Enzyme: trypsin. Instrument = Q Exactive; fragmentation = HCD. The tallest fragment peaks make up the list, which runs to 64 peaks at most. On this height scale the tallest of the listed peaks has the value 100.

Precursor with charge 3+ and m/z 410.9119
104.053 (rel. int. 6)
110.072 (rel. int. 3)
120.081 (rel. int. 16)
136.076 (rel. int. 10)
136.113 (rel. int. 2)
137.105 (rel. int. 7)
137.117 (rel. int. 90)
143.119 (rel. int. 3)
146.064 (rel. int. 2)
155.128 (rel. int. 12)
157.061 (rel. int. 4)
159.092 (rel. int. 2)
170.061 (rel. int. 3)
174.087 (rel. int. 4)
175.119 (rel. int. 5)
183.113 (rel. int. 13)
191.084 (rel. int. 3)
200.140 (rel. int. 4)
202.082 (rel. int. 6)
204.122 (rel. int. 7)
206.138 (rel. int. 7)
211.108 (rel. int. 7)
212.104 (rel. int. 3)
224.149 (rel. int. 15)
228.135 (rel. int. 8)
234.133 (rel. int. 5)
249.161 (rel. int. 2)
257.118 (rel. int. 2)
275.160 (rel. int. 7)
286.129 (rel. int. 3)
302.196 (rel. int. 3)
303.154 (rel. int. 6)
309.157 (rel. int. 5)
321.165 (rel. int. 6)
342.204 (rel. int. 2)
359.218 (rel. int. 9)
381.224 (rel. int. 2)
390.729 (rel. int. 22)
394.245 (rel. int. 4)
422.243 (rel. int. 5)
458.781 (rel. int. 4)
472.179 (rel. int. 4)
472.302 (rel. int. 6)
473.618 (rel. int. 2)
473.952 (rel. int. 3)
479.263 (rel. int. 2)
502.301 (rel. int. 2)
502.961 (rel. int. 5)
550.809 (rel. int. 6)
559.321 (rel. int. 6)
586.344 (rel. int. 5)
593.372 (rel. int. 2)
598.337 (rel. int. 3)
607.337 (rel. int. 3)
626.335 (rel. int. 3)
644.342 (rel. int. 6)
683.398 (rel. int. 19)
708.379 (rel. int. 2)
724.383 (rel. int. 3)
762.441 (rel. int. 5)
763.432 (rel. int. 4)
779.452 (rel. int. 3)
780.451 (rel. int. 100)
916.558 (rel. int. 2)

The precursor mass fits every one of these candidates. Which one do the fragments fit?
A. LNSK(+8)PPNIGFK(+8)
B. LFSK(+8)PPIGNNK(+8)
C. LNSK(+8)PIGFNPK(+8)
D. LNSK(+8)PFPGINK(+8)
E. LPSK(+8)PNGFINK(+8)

Candidate A, LNSK(+8)PPNIGFK(+8). A count of matched b and y ions gives 14 for A, 2 for B, 10 for C, 10 for D and 3 for E.

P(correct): 0.99
Marked peaks: 120.08 is immonium F; 137.12 is y1-H2O+; 155.13 is y1+; 174.09 is int(NS-CO); 200.14 is a2+; 202.08 is int(NS); 206.14 is int(SK(+8)-H2O); 211.11 is b2-NH3+; 212.10 is int(PN); 224.15 is int(SK(+8)); 228.14 is b2+; 302.20 is y2+; 309.16 is int(PPN); 342.20 is y6++; 359.22 is y3+; 390.73 is y7++; 422.24 is int(PPNI); 458.78 is y8++; 472.30 is y4+; 479.26 is int(PPNIG); 502.30 is y9++; 550.81 is y10-NH3++; 559.32 is y10++; 586.34 is y5+; 626.34 is int(PPNIGF); 683.40 is y6+; 780.45 is y7+; 916.56 is y8+